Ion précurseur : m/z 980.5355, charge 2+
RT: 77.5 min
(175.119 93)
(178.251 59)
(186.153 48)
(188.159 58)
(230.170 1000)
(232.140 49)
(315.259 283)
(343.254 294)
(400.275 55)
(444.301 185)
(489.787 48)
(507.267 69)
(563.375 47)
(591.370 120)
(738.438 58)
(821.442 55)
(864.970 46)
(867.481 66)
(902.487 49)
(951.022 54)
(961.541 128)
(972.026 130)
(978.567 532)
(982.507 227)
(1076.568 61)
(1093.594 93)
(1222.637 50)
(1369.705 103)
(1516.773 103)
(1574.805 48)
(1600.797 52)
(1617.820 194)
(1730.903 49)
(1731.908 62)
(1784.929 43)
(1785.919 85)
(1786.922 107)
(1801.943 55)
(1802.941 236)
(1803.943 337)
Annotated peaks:
* 175.119 = y1
* 230.170 = tag ion
* 232.140 = y2
* 315.259 = a1
* 343.254 = b1
* 444.301 = b2
* 489.787 = y6^2+
* 507.267 = y4
* 563.375 = a3
* 591.370 = b3
* 738.438 = b4
* 864.970 = b10^2+
* 867.481 = b5
* 961.541 = y6-17
* 972.026 = precursor-17^2+
* 978.567 = y6
* 982.507 = b6
* 1076.568 = y7-17
* 1093.594 = y7
* 1222.637 = y8
* 1369.705 = y9
* 1516.773 = y10
* 1600.797 = y11-17
* 1617.820 = y11
Suggested sequence: (tmt)-ITFFEDK(tmt)NFQGR 99%
PTMs: a TMT 6/10/11-plex tag on the N-terminus and a TMT 6/10/11-plex tag on K7 | Formula: C85[13C]8H140N20[15N]2O24 | Theoretical neutral mass: 1959.0620 Da | Backbone bonds with an ion: 9 of 11 | From protein: Gamma-crystallin S (CRYGS, P06504) | Position in protein: 8-19

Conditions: The study's record names Homo sapiens and Bos taurus. Experimental condition: material: eye lens; extract: tryptic peptides, high-pH reversed-phase fraction; fraction: 4. Digestion of the proteins employed trypsin. The mass spectrometer used was Orbitrap Fusion Lumos, with HCD as the fragmentation method.